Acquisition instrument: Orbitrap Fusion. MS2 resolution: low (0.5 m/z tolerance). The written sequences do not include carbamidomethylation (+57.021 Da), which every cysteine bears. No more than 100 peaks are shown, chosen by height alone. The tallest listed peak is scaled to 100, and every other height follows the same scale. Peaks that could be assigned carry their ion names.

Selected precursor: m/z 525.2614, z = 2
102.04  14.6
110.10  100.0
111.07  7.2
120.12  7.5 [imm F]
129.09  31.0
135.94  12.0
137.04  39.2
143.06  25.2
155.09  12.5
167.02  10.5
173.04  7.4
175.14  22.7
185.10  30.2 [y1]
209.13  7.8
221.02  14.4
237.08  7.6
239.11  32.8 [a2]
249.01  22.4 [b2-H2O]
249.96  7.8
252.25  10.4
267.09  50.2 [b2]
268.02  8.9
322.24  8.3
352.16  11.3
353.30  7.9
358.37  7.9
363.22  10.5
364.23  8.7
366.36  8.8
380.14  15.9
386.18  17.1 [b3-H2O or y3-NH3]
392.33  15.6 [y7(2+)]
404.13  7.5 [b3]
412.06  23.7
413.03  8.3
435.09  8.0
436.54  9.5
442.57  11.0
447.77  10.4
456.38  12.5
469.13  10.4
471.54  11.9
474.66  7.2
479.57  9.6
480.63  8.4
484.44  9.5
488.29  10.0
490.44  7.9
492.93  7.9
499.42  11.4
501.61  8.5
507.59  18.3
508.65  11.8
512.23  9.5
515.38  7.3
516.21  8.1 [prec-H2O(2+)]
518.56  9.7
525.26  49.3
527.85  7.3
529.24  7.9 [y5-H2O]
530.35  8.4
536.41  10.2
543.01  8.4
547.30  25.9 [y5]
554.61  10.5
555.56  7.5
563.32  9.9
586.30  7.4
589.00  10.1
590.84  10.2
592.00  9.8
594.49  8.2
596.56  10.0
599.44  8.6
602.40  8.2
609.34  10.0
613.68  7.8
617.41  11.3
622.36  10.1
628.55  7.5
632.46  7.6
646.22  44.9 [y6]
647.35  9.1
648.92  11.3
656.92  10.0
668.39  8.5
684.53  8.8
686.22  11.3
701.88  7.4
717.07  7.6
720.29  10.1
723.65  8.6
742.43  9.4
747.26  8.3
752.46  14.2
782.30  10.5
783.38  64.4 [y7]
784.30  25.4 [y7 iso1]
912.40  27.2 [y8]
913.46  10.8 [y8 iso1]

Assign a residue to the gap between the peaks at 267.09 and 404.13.
The observed gap, 137.04, agrees with the residue mass of histidine (H), 137.06.

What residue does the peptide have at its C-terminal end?
R (arginine).

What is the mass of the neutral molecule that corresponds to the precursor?
1048.508 Da = 2 × (m/z − 1.00728).

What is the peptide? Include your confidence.
1. HEHVGSFAR(+10): 0.99